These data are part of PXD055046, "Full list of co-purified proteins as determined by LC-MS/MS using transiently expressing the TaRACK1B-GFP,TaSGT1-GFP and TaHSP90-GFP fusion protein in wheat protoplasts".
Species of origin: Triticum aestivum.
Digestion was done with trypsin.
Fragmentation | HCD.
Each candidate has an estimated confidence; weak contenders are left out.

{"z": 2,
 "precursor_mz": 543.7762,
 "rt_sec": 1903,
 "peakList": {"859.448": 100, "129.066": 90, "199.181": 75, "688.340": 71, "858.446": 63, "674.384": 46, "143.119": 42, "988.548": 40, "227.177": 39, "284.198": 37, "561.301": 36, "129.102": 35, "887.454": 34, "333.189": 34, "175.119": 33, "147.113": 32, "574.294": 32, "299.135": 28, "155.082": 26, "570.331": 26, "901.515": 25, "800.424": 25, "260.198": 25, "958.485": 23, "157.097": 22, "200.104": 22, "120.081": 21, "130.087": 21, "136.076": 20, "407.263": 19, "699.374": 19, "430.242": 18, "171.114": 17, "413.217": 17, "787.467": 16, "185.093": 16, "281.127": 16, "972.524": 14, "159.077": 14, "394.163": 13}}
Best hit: GAASTEYFLK 99%
Formula: C50H75N11O16; Intensity explained: 33%; Backbone bonds with an ion: 8 of 9; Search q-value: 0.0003; Measured neutral mass: 1085.538 Da; Residues whose order the peaks leave open: G1-A2
What each peak is:
129.066 b2
129.102 y1-18
887.454 y7
147.113 y1
570.331 y4
800.424 y6
260.198 y2
958.485 y8
200.104 b3
120.081 immonium F
130.087 y1-17
136.076 immonium Y
407.263 y3
699.374 y5
394.163 TEY internal
Likely also present: LLGINGSPASR (2+, m/z 542.81): y1 175.119, b2 227.177, b3 284.198, y3 333.189, y4 430.242, y6 574.294, y7 688.340, y9 858.446